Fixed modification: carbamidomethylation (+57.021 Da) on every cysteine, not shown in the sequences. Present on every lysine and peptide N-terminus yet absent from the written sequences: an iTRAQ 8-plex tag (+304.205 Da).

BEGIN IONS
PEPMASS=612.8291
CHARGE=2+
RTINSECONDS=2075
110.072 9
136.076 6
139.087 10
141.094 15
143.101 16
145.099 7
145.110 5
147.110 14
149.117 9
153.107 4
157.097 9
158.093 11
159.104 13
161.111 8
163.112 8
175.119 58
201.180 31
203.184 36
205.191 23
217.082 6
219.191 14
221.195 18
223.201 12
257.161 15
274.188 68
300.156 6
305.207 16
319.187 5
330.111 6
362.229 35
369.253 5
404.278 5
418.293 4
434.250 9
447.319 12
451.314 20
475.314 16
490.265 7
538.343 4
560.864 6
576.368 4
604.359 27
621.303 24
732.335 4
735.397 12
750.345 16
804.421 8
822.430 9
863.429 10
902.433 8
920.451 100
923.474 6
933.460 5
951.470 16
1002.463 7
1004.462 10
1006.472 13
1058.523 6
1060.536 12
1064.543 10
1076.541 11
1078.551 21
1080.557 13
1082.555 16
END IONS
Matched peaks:
- 158.093: y1-NH3
- 175.119: y1
- 257.161: y2-NH3
- 274.188: y2
- 362.229: b1
- 447.319: a2
- 475.314: b2
- 490.265: y4
- 576.368: a3
- 604.359: b3
- 621.303: y5
- 732.335: y6-H2O
- 735.397: b4
- 750.345: y6
- 804.421: b5-H2O
- 822.430: b5
- 863.429: y7
- 923.474: a6
- 933.460: b6-H2O
- 951.470: b6
Putative peptide: GIEMSEVR
Est. probability: 99%
Formula: C44[13C]7H89N14[15N]O17S | Theoretical neutral mass: 1223.6487 Da | Precursor mass error: -4.1 ppm | Bond coverage: 7 of 7

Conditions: Derived from Sus scrofa domesticus. Experimental condition: run type: fraction series; strain: Duroc x Landrace x Large White crossbred; material: longissimus dorsi skeletal muscle; multiplexed diets: control (1.31% lysine), lysine deficiency (0.83% lysine), lysine rescue, pooled reference; fraction: 8. The digestion used trypsin. Tandem mass spectra were obtained on Orbitrap Fusion by means of HCD fragmentation.